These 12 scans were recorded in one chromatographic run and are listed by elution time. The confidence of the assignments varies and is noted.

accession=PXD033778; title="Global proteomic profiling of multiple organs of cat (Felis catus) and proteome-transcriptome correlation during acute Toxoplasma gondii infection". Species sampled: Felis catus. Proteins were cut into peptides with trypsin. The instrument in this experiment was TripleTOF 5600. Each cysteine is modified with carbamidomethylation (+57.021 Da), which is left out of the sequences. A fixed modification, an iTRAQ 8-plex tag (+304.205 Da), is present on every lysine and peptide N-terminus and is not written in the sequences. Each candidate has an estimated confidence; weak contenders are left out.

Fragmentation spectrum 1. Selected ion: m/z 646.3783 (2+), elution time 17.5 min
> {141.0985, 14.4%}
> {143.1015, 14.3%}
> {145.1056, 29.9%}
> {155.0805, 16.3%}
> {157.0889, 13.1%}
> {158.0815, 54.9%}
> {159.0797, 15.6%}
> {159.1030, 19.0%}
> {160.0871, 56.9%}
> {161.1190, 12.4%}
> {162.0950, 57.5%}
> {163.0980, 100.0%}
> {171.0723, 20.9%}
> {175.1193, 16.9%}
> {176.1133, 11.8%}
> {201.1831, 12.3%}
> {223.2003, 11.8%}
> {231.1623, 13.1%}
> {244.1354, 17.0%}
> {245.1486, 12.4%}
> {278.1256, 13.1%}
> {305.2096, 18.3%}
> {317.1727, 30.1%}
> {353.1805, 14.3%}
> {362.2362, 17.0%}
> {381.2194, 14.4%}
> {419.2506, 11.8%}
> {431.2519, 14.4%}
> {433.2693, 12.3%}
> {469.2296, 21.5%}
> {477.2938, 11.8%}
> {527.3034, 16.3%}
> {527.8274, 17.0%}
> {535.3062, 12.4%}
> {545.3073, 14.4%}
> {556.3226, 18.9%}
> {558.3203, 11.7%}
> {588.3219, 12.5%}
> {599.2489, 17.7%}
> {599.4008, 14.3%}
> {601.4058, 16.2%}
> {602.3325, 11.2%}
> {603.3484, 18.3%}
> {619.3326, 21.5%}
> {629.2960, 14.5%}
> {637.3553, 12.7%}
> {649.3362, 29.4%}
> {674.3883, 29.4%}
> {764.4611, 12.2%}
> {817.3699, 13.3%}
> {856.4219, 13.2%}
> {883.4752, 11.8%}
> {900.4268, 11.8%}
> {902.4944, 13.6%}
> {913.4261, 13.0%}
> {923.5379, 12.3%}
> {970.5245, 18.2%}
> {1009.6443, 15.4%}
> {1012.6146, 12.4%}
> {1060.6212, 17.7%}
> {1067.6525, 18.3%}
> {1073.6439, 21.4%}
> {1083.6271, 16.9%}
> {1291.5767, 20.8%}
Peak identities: nothing assigned
Peptide matches: no reliable match

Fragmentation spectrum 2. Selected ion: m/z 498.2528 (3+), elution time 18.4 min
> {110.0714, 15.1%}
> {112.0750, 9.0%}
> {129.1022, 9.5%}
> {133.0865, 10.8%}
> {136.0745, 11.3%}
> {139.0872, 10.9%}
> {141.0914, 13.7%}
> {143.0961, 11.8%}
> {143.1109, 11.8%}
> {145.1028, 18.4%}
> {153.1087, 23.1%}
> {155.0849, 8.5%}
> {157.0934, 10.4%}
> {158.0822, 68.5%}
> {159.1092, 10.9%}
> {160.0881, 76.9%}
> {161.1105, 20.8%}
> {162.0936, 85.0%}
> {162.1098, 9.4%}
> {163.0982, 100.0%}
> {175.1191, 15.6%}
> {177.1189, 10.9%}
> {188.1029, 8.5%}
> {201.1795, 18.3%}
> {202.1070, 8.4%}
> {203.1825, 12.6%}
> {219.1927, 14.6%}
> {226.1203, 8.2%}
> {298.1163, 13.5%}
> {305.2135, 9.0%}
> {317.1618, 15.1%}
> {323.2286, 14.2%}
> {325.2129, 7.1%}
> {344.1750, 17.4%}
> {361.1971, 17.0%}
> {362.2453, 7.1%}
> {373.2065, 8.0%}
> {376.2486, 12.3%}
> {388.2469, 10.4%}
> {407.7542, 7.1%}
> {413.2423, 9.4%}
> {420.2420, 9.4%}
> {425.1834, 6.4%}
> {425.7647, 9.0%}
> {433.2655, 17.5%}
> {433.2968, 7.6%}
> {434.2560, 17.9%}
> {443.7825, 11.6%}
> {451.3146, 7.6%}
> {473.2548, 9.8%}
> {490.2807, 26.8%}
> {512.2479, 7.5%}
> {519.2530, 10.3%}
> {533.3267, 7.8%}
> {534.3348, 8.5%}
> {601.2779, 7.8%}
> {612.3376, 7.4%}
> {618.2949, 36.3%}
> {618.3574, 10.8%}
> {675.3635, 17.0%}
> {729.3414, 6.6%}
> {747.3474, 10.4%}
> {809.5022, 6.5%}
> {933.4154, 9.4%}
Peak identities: {"175.1191": "y1 +R", "361.1971": "y2 +W", "618.2949": "y5 +GAE", "747.3474": "y6 +E", "433.2655": "b1 +Q", "618.3574": "b4 +GAG", "675.3635": "b5 +G", "344.1750": "y2-NH3", "601.2779": "y5-NH3", "729.3414": "y6-H2O", "533.3267": "a3", "305.2135": "whole tag"}
Peptide matches:
* QGAGGAEGAEWR [probable]
Mass error: -0.5 ppm | Species: Felis catus

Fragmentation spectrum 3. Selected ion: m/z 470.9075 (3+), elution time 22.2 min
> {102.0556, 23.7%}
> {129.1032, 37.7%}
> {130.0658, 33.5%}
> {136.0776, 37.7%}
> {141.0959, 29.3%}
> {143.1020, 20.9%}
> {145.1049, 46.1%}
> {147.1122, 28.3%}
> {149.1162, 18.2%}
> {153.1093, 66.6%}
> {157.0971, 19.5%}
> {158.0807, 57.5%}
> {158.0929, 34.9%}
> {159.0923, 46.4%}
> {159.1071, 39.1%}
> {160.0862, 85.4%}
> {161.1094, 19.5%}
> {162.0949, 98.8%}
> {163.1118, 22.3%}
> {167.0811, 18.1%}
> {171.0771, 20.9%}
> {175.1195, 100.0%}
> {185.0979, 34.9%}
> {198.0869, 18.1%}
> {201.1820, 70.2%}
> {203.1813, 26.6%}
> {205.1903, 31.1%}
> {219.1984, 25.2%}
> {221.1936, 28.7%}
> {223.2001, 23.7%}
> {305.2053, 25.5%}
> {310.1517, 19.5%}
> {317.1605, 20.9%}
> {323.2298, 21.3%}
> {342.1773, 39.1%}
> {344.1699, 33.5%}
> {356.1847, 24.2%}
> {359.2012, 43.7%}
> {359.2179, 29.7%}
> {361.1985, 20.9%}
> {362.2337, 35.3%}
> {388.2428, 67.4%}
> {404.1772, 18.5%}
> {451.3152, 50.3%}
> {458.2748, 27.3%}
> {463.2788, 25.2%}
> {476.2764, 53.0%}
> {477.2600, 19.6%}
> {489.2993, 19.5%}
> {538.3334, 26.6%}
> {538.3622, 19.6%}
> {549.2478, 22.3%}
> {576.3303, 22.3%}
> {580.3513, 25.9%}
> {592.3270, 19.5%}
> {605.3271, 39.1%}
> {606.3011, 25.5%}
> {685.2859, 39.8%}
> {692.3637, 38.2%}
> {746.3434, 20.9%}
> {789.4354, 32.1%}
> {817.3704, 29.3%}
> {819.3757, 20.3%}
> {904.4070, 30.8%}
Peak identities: nothing assigned
Peptide matches: unidentified

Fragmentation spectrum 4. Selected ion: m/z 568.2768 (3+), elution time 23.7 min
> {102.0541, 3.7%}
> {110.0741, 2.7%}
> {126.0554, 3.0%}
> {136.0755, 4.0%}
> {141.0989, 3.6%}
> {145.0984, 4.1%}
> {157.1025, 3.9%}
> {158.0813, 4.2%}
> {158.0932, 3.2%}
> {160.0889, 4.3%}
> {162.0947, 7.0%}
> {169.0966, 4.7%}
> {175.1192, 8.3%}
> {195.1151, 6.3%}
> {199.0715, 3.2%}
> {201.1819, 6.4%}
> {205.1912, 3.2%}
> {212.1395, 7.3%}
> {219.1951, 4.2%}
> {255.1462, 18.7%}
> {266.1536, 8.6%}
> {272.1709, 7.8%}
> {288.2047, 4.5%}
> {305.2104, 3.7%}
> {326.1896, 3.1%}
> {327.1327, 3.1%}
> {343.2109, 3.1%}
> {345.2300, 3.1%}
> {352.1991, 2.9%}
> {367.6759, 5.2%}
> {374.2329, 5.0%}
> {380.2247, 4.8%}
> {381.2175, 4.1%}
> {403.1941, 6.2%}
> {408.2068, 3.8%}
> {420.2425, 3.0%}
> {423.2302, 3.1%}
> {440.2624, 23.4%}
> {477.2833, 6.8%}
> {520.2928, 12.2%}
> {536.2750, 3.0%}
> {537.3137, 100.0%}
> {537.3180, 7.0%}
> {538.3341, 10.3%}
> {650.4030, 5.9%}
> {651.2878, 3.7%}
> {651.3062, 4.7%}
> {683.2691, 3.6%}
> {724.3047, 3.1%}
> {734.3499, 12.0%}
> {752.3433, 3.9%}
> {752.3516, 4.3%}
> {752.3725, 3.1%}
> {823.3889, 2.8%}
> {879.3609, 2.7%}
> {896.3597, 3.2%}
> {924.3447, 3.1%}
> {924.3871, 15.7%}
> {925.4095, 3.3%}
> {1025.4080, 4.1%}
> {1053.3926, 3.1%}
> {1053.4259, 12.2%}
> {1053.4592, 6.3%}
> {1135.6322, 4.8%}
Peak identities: nothing assigned
Peptide matches: no reliable match

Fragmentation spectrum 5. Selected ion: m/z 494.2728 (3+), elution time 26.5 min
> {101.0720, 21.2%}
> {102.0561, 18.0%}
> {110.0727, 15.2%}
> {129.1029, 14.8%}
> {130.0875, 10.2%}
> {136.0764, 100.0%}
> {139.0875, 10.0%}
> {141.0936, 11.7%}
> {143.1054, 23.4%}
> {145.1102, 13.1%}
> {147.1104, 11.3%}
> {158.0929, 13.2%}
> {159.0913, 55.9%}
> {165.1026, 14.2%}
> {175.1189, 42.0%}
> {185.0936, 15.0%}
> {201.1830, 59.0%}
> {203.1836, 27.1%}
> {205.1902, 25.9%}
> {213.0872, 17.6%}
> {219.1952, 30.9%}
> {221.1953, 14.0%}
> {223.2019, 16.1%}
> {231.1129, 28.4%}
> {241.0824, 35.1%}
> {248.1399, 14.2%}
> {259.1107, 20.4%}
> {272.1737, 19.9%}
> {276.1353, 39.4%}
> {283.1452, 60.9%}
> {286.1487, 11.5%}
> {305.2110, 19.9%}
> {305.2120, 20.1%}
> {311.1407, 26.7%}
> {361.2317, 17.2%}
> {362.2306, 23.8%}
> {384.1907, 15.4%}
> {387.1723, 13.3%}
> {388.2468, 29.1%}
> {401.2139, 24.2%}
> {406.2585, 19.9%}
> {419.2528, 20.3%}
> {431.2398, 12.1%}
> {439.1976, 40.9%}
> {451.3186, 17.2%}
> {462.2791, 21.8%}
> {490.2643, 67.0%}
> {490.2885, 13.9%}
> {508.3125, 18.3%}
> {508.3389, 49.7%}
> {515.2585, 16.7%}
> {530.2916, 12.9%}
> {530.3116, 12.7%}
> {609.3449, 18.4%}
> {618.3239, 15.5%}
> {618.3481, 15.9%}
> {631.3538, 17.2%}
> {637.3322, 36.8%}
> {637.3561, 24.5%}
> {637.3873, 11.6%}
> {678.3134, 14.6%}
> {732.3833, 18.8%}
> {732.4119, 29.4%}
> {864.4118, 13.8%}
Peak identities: {"175.1189": "y1 +R", "401.2139": "y3 +PE", "515.2585": "y5 +GG", "678.3134": "y6 +Y", "362.2306": "b1 +G", "158.0929": "y1-NH3", "286.1487": "y2-H2O", "384.1907": "y3-NH3", "101.0720": "immonium Q", "102.0561": "immonium E", "136.0764": "immonium Y", "305.2120": "whole tag"}
Peptide matches:
* GIQSLYGGPER [uncertain]

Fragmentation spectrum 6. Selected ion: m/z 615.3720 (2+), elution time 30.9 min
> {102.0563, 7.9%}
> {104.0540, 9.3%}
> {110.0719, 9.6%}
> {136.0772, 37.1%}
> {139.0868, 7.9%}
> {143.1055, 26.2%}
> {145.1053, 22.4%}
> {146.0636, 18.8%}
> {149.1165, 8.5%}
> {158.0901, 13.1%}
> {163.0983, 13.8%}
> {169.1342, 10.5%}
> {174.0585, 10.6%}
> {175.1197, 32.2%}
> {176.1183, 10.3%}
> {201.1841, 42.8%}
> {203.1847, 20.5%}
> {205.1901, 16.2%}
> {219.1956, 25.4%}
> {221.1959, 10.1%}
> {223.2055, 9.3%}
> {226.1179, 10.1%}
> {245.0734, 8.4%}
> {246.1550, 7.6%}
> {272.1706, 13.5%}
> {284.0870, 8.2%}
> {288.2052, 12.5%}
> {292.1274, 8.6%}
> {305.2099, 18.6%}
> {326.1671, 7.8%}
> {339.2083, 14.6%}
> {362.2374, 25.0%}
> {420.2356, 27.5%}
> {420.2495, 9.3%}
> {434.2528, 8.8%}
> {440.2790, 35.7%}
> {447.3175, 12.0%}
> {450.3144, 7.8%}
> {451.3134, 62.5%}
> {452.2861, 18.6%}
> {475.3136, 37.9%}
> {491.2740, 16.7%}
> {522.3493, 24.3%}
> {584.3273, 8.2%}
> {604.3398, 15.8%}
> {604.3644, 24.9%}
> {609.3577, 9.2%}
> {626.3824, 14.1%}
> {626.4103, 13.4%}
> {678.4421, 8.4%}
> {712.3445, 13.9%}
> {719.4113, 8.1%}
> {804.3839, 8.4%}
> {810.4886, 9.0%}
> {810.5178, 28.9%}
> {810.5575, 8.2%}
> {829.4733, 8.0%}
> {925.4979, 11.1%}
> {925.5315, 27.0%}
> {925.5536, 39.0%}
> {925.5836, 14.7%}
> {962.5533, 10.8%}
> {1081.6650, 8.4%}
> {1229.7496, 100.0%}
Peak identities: {"175.1197": "y1 +R", "288.2052": "y2 +I", "626.4103": "y5 +PQL", "810.5178": "y7 +AI", "420.2356": "b1 +D", "491.2740": "b2 +A", "604.3644": "b3 +I", "829.4733": "b5 +PQ", "158.0901": "y1-NH3", "925.5315": "b6-NH3", "1229.7496": "precursor"}
Peptide matches:
* DAIPQLIR [favoured]

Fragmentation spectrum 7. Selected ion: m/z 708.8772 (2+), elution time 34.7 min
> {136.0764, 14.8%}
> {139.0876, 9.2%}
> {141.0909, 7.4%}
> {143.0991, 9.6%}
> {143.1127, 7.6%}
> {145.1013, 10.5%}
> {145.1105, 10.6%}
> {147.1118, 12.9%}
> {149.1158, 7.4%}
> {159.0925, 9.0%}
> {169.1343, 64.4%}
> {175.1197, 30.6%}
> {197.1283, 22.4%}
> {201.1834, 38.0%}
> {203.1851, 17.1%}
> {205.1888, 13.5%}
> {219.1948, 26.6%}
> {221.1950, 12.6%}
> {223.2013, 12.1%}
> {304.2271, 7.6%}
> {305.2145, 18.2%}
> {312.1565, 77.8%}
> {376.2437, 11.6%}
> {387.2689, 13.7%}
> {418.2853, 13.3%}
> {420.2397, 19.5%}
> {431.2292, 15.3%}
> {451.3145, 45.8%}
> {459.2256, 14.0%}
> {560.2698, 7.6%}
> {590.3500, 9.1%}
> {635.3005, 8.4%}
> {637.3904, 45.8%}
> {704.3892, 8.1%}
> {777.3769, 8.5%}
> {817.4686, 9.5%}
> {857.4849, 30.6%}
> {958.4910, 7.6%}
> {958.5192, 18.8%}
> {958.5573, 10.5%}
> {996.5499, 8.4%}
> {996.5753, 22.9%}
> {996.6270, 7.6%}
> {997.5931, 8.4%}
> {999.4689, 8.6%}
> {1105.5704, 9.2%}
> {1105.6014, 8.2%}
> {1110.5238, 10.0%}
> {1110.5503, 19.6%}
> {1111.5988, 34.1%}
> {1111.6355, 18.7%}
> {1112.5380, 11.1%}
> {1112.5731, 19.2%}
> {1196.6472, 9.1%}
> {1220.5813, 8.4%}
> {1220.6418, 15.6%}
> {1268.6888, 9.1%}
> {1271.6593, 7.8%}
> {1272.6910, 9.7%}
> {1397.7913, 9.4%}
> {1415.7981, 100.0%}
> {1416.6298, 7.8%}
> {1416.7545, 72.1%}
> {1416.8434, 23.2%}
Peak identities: nothing assigned
Peptide matches: no reliable match

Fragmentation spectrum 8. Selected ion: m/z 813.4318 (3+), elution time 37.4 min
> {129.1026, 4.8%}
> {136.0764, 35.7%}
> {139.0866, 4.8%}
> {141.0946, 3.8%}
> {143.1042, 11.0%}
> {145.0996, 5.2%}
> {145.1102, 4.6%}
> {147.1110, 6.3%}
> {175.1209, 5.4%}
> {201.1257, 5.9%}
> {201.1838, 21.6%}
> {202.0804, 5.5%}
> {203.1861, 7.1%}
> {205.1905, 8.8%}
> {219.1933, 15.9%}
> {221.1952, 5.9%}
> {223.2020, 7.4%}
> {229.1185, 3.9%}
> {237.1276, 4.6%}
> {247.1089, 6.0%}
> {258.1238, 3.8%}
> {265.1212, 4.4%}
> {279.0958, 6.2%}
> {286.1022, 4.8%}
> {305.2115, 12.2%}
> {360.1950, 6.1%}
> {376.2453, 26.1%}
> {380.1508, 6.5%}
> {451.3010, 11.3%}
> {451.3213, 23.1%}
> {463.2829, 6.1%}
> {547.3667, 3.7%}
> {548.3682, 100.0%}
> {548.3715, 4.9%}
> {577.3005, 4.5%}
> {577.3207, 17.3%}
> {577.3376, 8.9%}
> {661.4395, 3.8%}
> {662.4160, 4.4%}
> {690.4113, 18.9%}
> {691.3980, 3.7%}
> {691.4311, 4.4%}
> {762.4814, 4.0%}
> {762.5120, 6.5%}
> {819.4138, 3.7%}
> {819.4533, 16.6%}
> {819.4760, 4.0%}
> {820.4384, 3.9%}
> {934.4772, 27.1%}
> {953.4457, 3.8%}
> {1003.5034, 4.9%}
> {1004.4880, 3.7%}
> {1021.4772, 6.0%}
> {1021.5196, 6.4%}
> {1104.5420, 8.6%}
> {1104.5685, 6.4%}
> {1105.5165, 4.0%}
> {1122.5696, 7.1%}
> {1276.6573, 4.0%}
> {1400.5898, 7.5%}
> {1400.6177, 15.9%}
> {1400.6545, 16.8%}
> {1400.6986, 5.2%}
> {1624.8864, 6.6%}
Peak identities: nothing assigned
Peptide matches: unassigned

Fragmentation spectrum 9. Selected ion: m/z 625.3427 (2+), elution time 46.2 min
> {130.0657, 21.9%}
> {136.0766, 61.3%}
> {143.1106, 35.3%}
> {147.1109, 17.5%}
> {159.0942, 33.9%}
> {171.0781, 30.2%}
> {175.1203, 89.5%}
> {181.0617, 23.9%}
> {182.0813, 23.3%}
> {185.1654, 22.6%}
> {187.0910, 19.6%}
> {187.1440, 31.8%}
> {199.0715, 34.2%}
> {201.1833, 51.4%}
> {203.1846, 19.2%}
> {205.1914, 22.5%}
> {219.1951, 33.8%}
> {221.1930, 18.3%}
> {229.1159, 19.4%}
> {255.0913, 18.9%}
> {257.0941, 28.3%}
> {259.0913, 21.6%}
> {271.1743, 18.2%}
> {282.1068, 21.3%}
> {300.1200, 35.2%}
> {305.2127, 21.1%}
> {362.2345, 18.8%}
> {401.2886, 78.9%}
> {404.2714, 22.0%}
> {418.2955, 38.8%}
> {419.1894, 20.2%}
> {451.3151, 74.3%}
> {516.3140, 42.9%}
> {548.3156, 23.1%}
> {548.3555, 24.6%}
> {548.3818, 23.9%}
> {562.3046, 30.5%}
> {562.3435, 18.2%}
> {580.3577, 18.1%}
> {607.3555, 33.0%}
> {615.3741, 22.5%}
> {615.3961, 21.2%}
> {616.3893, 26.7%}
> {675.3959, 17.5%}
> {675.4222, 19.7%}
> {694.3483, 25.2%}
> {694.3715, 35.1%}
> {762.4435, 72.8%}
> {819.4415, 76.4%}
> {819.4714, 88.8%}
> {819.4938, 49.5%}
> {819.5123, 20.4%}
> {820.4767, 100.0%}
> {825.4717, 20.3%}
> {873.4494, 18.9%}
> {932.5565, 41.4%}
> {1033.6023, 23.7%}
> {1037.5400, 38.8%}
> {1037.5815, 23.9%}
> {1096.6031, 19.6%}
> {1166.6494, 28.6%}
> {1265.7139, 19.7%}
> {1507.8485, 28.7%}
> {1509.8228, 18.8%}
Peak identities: nothing assigned
Peptide matches: no peptide assigned

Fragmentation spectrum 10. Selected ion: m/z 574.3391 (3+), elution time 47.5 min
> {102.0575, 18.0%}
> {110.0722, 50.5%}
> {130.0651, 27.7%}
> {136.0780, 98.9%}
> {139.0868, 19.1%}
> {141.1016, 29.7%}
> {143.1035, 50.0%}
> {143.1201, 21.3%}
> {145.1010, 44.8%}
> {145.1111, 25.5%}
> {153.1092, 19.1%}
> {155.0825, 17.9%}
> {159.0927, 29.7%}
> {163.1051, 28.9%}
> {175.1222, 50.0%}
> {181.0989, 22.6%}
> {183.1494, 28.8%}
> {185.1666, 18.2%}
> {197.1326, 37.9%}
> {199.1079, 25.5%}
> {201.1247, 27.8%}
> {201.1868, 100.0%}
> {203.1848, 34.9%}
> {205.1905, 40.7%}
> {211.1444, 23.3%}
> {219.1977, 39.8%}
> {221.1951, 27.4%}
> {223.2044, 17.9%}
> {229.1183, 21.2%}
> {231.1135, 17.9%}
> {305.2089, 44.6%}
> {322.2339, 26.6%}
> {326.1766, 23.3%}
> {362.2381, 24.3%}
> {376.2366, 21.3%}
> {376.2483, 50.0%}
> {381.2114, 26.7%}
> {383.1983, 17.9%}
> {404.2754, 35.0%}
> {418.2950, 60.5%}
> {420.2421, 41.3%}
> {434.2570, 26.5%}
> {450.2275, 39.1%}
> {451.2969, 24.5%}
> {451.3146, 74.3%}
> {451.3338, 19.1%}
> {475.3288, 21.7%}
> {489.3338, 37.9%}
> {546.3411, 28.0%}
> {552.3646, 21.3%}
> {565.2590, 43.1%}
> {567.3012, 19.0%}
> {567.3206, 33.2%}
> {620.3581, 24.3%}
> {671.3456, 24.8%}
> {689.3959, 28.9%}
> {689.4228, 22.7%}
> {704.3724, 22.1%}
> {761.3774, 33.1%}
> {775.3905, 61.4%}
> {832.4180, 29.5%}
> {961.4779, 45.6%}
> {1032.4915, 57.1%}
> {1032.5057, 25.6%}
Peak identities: nothing assigned
Peptide matches: unknown

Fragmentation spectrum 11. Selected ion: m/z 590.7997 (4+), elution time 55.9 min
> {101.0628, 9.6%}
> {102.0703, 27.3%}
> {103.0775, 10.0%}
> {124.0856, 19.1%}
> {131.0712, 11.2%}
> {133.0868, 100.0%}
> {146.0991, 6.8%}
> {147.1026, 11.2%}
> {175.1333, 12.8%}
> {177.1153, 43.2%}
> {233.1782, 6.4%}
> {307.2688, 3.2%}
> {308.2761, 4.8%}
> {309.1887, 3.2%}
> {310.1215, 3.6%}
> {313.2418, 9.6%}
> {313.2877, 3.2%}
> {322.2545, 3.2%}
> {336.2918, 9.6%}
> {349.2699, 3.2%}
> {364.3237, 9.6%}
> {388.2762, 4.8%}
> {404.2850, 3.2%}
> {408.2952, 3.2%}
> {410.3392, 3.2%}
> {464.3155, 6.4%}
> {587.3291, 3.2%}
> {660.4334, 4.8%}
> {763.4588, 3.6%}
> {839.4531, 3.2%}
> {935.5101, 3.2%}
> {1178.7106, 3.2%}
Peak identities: nothing assigned
Peptide matches: no peptide assigned

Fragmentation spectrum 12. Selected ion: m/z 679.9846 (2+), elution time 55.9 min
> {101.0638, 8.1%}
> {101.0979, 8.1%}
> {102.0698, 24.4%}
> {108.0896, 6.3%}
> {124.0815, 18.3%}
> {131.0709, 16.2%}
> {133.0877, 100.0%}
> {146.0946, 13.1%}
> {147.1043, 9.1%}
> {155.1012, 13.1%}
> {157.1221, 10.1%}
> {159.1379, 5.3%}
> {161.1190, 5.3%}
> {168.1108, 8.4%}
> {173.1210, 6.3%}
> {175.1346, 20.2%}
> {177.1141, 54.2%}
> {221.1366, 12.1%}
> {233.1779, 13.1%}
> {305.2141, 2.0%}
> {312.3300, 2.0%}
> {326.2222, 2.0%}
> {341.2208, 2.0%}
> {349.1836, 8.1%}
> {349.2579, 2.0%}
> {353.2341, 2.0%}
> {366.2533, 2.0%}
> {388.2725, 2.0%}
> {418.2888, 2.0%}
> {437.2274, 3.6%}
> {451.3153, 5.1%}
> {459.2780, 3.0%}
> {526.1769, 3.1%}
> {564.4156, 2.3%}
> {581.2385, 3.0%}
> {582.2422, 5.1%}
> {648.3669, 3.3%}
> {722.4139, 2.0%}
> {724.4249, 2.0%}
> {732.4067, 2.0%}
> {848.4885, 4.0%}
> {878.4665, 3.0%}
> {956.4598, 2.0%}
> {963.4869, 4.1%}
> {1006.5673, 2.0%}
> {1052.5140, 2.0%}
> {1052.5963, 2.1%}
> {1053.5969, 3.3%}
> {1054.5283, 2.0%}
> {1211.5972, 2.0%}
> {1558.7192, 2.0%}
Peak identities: nothing assigned
Peptide matches: no reliable match